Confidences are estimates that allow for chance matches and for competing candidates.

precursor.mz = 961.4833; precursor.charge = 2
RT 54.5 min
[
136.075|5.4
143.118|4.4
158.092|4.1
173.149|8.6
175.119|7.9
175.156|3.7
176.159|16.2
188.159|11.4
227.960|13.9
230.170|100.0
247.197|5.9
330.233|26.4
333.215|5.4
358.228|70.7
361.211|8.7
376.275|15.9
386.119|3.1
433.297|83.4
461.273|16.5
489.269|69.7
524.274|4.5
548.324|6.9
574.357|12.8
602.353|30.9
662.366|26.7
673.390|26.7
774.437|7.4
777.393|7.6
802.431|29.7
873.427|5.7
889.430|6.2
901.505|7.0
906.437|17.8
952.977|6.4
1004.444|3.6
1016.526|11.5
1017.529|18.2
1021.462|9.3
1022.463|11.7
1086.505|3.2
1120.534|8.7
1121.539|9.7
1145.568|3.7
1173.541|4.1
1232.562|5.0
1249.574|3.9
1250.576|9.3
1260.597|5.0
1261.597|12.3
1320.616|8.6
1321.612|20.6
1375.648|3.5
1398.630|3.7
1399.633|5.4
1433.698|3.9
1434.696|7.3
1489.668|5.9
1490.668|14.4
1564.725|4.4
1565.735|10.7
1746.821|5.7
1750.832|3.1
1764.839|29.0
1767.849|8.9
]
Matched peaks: 376.275: y1+ +K(tmt); 433.297: y2+ +G; 548.324: y3+ +D; 662.366: y4+ +N; 777.393: y5+ +D; 906.437: y6+ +E; 1021.462: y7+ +D; 1120.534: y8+ +V; 1249.574: y9+ +E; 1320.616: y10+ +A; 1433.698: y11+ +I; 1564.725: y12+ +M; 358.228: b1+ +(tmt)-Q; 489.269: b2+ +M; 602.353: b3+ +I; 673.390: b4+ +A; 802.431: b5+ +E; 901.505: b6+ +V; 1016.526: b7+ +D; 1145.568: b8+ +E; 1260.597: b9+ +D; 1489.668: b11+ +ND; 1004.444: y7-NH3+; 330.233: a1+; 461.273: a2+; 574.357: a3+; 774.437: a5+; 952.977: prec-NH3++; 230.170: tag ion; 1022.463: y7+ M+1; 1121.539: y8+ M+1
Leading candidate: (tmt)-QMIAEVDEDNDGK(tmt) [firm]
Elemental formula: C74[13C]8H134N18[15N]2O30S; Calculated mass: 1920.9505 Da; Precursor error: +0.8 ppm; Share of listed intensity explained: 70%

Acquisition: In terms of species, the sample is from Drosophila melanogaster. Proteins were cut into peptides with trypsin. The measurements used Orbitrap Fusion as the mass spectrometer and HCD for fragmentation.